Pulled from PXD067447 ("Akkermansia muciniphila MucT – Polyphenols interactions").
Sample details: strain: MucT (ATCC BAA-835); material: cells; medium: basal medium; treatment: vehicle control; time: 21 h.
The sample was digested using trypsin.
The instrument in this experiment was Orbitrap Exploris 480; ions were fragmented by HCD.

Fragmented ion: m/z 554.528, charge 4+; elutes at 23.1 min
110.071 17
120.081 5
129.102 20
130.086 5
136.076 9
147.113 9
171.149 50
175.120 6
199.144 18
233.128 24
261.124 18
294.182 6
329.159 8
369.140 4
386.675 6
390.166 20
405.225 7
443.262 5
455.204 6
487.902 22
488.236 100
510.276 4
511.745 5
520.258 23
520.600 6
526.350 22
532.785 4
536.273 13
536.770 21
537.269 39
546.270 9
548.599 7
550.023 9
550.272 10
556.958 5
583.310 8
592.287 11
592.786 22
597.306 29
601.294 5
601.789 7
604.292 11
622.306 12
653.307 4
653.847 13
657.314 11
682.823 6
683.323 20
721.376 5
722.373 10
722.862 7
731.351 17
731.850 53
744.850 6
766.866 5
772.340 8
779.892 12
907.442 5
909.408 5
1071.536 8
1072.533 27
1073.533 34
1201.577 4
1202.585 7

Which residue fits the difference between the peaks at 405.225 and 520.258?
A residue mass of 115.027, that of aspartate (D), matches the observed gap of 115.033.

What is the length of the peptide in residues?
Peptide length = 17 residues.

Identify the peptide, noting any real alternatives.
YRRFAIEQEIHDHDMVR
How sure: firm, 99%
Alternatives: none found

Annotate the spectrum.
597.31: b9^2 | 520.26: y4 | 110.07: immonium H | 653.85: b10^2 | 779.89: b12^2 | 657.31: y5 | 604.29: b14^3 | 550.27: p-NH3^4 | 722.37: b11^2 | 550.02: p-H2O^4 | 136.08: immonium Y | 772.34: y6 | 329.16: y5^2 | 405.23: y3 | 386.68: y6^2 | 455.20: y7^2 | 175.12: y1 | 120.08: immonium F | 909.41: y7 | 511.75: y8^2 | 532.79: b8^2